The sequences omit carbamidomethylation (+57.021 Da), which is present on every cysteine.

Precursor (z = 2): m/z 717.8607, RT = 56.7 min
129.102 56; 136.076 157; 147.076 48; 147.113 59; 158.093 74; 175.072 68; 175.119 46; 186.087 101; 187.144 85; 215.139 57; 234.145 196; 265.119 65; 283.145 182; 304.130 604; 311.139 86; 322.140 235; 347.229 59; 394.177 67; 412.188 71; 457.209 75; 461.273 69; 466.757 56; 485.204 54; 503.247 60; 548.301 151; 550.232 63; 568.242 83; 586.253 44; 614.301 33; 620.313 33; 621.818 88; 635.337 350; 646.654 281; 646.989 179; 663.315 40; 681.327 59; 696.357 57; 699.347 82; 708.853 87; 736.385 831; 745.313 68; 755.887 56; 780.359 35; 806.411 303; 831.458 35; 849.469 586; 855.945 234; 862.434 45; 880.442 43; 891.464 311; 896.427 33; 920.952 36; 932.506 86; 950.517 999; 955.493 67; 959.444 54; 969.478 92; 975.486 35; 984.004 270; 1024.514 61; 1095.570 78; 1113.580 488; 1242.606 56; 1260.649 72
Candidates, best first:
* SSFYTLTSSNISK (99%)
Formula: C63H99N15O23; Monoisotopic mass: 1433.7038 Da; Cleavages seen: 11 of 12; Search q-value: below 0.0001; Neutral mass: 1433.707 Da; Stretches of unproven order: none
Peak labels:
y1-H2O: 129.102
imm(Y): 136.076
a2: 147.076
y1: 147.113
b2: 175.072
internal-TL-CO: 187.144
internal-TL: 215.139
y2: 234.145
internal-YT: 265.119
internal-FY-CO: 283.145
b3-H2O: 304.130
internal-FY: 311.139
b3: 322.140
y3: 347.229
internal-FYT-H2O: 394.177
internal-FYT: 412.188
a4: 457.209
y4: 461.273
y9-H2O 2+: 466.757
b4: 485.204
y5: 548.301
b5-H2O: 568.242
b5: 586.253
y11-H2O 2+: 621.818
y6: 635.337
b6-H2O: 681.327
parent-H2O 2+: 708.853
y7: 736.385
y8-H2O: 831.458
y8: 849.469
y9-H2O: 932.506
y9: 950.517
y10-H2O: 1095.570
y10: 1113.580
y11: 1260.649

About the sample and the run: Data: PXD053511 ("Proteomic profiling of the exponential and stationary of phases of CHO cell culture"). The sample is from Cricetulus griseus. The sample: strain: CHO-K1GS (non-antibody producing); material: cell pellet; medium: CD FortiCHO with 4 mM L-glutamine; treatment: cycloheximide before harvest; dose: 100 µg/ml for 5 min; time: 96 h (exponential phase). The protein sample was treated with trypsin for digestion. The instrument was Orbitrap Eclipse, and the fragmentation method was HCD.